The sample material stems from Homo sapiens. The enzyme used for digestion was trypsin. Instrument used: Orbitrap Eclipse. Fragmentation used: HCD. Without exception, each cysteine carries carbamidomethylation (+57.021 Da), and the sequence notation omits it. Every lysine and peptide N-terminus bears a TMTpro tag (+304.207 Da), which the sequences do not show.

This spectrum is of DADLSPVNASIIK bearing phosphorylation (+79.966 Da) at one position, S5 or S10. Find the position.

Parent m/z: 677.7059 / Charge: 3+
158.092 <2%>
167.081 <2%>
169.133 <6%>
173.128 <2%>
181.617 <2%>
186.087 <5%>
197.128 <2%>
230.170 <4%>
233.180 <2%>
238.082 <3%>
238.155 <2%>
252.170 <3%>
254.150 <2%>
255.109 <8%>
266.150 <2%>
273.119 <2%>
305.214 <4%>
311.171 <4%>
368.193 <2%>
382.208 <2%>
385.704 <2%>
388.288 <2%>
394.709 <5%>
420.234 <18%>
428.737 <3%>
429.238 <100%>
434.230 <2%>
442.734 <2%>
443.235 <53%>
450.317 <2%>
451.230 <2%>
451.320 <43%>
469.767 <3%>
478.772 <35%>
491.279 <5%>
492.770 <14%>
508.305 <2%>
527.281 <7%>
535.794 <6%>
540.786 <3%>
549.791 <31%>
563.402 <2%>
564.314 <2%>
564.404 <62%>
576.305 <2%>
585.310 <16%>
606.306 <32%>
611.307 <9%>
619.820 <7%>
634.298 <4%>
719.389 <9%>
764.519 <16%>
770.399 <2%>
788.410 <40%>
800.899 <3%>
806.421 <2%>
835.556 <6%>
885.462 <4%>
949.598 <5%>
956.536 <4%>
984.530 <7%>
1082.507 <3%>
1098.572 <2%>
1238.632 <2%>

y4+ at 764.519, y5+ at 835.556 and y6+ at 949.598: consistent with S5, not with S10. The modified site is S5, giving DADLS[Phospho]PVNASIIK.

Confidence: 99%
Peaks accounted for: internal-NAS-H2O (255.109), internal-NAS (273.119), cleaved tag (305.214), internal-PVN (311.171), internal-PVNA (382.208), y1+ (451.320), b2+ (491.279), y2+ (564.404), b3+ (606.306), b4+ (719.389), y4+ (764.519), b5-H3PO4+ (788.410), y5+ (835.556), b6-H3PO4+ (885.462), y6+ (949.598), b7-H3PO4+ (984.530), b7+ (1082.507), b8-H3PO4+ (1098.572)